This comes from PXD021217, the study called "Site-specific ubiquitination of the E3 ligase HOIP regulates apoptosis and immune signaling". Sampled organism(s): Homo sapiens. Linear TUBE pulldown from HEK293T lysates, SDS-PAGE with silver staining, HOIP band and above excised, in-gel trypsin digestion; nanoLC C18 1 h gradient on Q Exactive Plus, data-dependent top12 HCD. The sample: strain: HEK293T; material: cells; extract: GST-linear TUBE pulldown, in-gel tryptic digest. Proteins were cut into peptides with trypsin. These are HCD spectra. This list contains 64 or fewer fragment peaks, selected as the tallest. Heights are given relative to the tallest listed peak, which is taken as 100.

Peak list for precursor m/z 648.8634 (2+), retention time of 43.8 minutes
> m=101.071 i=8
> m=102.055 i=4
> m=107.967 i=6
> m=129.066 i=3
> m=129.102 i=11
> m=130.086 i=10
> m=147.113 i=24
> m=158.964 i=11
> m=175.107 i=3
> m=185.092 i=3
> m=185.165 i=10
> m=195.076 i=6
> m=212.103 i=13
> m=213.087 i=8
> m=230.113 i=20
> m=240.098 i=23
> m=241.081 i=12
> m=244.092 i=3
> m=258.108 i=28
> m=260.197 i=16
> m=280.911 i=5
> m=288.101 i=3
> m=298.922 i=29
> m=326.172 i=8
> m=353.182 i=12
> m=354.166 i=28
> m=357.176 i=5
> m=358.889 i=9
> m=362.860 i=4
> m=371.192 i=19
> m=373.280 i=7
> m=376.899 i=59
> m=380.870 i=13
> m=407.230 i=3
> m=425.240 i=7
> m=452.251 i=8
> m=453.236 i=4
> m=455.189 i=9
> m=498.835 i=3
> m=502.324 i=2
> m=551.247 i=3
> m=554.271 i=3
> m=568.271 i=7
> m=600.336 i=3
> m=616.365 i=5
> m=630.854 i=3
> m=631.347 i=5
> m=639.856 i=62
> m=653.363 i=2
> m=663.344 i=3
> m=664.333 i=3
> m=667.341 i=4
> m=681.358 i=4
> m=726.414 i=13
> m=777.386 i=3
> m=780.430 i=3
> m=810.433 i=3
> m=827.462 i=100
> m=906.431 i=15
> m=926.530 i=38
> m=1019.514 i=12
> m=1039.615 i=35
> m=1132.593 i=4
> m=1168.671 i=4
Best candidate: QELVT(-h2o)QNELLK (confidence 55%)
Observed mass: 1295.712 Da
Identified fragments:
y1	147.113
y2	260.197
y3	373.280
y4	502.324
y5	616.365
y7	827.462
y8	926.530
y9	1039.615
b2	258.108
b3	371.192
b6	681.358
y1-H2O	129.102
y1-NH3	130.086
y6-H2O	726.414
y7-NH3	810.433
b2-H2O	240.098
b2-NH3	241.081
b3-H2O	353.182
b3-NH3	354.166
b4-H2O	452.251
b4-NH3	453.236
b6-H2O	663.344
b6-NH3	664.333
b7-H2O	777.386
b8-H2O	906.431
b9-H2O	1019.514
b10-H2O	1132.593
a1	101.071
a2	230.113
a6	653.363
precursor-H2O++	639.856
int. T(-h2o)Q	212.103
int. NE	244.092
int. NEL	357.176
int. ELVT(-h2o)	425.240
int. T(-h2o)QNE	455.189
Imm-E	102.055